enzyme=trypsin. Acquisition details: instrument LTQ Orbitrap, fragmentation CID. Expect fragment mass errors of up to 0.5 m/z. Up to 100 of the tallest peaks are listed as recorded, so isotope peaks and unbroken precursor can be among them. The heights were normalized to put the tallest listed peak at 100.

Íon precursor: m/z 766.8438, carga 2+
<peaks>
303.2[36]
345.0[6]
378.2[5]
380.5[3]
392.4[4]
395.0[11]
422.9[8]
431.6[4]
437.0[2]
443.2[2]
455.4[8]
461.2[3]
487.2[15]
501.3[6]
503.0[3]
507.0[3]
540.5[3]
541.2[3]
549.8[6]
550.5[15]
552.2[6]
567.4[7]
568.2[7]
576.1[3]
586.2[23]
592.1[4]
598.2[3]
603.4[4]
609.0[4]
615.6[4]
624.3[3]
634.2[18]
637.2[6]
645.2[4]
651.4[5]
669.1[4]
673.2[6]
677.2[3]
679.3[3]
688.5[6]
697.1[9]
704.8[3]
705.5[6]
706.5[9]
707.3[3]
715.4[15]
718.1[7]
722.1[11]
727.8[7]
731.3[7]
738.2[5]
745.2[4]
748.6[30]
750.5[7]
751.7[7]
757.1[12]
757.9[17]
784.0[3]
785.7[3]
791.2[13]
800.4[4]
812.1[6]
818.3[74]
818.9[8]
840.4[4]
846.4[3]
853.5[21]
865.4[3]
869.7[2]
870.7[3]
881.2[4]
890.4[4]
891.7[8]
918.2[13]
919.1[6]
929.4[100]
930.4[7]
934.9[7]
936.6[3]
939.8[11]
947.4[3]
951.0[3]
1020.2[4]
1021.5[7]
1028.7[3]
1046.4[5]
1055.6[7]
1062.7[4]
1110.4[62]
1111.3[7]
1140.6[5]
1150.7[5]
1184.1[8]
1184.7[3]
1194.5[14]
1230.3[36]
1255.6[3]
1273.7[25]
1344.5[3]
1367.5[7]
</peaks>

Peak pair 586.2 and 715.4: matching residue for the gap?
It works out to 129.2, which fits threonine (T) with formylation (residue mass 129.0).

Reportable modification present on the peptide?
Yes. To be listed: formylation on T6 and oxidation on M13.

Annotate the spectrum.
y2 = 303.2, a4 = 395.0, y4 = 487.2, b5-18 = 568.2, b5 = 586.2, y5 = 634.2, b6-18 = 697.1, b6 = 715.4, parent-18^2 = 757.9, y7-18 = 800.4, y7 = 818.3, y8 = 947.4, b9 = 1046.4, y9 = 1110.4, y9 isotope = 1111.3, b11 = 1230.3, y10-18 = 1255.6, y10 = 1273.7, y11 = 1344.5, b12 = 1367.5

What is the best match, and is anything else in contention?
STAYYT[Formyl]PSFAIHM[Oxidation] (probable, 90%)

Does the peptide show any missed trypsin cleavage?
No, none.

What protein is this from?
Extracellular protein,gamma-D-glutamate-meso-diaminopimelate muropeptidase (lp_3421, F9UUA0), residues 358 to 370.

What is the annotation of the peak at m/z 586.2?
The peak at m/z 586.2 belongs to b5, i.e. the first 5 residues (STAYY), charge 1+.